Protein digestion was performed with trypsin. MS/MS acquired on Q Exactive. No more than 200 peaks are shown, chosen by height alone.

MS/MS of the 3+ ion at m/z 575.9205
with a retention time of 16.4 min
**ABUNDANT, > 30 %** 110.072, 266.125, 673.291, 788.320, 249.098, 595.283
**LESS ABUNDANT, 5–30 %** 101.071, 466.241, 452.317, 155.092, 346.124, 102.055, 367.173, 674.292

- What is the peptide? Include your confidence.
  HQTVEQNTDGRNPDD 99%

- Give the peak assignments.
  101.071: Q immonium; 102.055: E immonium; 110.072: H immonium; 249.098: b2-17; 266.125: b2; 346.124: y3; 367.173: b3; 466.241: b4; 595.283: b5; 673.291: y6; 674.292: y6 13C; 788.320: y7

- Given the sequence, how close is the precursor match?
  Against the calculated m/z of 575.9189, the error is +2.7 ppm.

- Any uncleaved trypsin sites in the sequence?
  1, on the C-terminal side of R11.

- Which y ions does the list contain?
  y3, y6 and y7.

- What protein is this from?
  Serotransferrin (TF, P27425), residues 562 to 576.